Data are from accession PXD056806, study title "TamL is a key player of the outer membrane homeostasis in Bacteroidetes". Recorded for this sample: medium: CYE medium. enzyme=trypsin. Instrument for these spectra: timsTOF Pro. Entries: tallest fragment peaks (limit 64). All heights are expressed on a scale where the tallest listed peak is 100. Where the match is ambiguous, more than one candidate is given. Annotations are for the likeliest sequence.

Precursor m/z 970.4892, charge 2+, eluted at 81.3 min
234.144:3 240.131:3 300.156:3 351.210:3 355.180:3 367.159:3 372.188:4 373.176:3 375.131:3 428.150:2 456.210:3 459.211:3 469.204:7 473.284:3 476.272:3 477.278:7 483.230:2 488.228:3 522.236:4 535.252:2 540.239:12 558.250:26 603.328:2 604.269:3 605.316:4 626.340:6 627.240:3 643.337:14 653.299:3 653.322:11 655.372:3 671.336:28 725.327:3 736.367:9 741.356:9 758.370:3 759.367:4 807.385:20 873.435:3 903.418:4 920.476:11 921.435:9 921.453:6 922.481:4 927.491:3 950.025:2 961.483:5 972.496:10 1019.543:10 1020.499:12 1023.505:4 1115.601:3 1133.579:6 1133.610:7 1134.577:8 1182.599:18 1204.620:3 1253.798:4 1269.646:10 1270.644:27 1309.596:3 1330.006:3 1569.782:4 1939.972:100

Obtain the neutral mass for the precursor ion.
With 1.00728 as the proton mass, (m/z − 1.00728) × 2 = 1938.964 Da.

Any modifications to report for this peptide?
No, none to report.

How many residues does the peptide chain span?
Peptide length = 19 residues.

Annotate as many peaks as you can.
- y2, 234.144
- y4, 476.272
- y5, 605.316
- y6, 736.367
- y7, 807.385
- y8, 920.476
- y9, 1019.543
- y10, 1182.599
- y11, 1269.646
- b5, 372.188
- b7, 558.250
- b8, 671.336
- b9, 758.370
- b10, 921.435
- b11, 1020.499
- b12, 1133.579
- b13, 1204.620
- b6-H2O, 469.204
- b7-H2O, 540.239
- b8-H2O, 653.322
- b10-H2O, 903.418
- a8, 643.337
- parent-H2O²⁺, 961.483
- parent, 1939.972
- internal LDA, 300.156
- internal EEIS, 459.211

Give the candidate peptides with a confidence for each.
GGSGLDAISYVIAMEEISK
Confidence: 99%
Close rivals: n/a

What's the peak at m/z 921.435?
m/z 921.435 is labelled b10, which refers to the first 10 residues (GGSGLDAISY), charge 1+.

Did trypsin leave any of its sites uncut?
Zero missed sites.